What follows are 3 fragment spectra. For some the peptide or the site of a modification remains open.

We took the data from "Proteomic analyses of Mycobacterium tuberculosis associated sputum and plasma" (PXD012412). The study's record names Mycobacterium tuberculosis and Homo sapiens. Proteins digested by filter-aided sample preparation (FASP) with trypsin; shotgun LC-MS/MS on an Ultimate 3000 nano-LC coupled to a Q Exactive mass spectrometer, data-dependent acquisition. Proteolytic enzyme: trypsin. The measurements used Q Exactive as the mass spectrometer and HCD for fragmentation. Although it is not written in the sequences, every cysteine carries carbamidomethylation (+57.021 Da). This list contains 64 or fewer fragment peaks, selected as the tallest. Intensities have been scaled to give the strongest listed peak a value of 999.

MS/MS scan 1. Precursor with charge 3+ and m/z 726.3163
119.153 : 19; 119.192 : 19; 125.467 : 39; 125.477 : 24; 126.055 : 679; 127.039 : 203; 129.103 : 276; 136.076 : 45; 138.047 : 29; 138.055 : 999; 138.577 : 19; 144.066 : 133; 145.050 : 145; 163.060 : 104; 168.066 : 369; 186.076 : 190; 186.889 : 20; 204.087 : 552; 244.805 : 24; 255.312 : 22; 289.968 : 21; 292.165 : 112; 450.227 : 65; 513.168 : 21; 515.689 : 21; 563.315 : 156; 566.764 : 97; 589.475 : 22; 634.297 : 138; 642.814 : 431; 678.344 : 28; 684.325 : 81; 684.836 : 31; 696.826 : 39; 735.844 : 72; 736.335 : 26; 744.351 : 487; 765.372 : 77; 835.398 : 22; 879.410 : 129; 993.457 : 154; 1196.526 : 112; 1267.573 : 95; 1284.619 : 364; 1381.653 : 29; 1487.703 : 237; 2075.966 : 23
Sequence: YKN[+892.3172]NSDISSTR (prob. 90%)
Modified residues: an N-glycan of composition HexNAc2Hex3 on N3; Protein match: Immunoglobulin heavy constant mu (IGHM, P01871); Measured neutral mass: 2175.927 Da
Annotated peaks:
450.227  y4
563.315  y5
678.344  y6
765.372  y7
879.410  y8
993.457  y9
292.165  b2
835.398  b7
138.055  oxonium HexNAc fragment
144.066  oxonium HexNAc fragment
168.066  oxonium HexNAc-2H2O
186.076  oxonium HexNAc-H2O
204.087  oxonium HexNAc
642.814  Y0 2+
744.351  Y1 2+
1284.619  Y0
1487.703  Y1
136.076  imm(Y)

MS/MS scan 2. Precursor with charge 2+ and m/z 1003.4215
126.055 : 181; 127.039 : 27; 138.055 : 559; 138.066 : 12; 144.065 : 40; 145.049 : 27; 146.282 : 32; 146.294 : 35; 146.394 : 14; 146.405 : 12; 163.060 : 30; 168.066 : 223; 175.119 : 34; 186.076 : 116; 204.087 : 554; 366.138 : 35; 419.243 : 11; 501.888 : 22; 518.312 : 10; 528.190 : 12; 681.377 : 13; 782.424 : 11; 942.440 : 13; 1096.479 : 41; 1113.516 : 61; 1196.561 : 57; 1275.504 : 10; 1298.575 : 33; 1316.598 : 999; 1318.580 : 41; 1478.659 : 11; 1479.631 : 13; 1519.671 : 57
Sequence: GN[+892.3172]CTYVLMR (prob. 90%)
Modified residues: an N-glycan of composition HexNAc2Hex3 on N2; Protein match: Mucin-5B (MUC5B, Q9HC84); Measured neutral mass: 2004.828 Da
Annotated peaks:
175.119  y1
419.243  y3
518.312  y4
681.377  y5
782.424  y6
138.055  oxonium HexNAc fragment
144.065  oxonium HexNAc fragment
168.066  oxonium HexNAc-2H2O
186.076  oxonium HexNAc-H2O
204.087  oxonium HexNAc
366.138  oxonium HexHexNAc
528.190  oxonium Hex2HexNAc
1113.516  Y0
1316.598  Y1
1519.671  Y2

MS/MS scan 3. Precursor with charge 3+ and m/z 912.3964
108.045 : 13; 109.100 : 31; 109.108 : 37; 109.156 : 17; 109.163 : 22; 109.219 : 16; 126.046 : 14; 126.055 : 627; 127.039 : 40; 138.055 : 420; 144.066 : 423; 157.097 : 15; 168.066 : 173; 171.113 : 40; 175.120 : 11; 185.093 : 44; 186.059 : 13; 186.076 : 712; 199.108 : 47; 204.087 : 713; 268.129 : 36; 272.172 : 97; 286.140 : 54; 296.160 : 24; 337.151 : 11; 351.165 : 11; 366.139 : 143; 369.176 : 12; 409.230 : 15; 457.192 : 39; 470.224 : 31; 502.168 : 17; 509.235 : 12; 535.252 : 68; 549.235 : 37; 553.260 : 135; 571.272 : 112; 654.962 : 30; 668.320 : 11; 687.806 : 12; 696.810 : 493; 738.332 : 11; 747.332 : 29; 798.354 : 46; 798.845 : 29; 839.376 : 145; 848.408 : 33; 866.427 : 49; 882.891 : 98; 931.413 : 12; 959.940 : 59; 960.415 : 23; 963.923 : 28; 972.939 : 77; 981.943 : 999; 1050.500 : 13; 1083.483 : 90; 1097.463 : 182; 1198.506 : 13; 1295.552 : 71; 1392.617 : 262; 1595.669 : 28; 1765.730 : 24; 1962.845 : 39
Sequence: no peptide assigned
Measured neutral mass: 2734.167 Da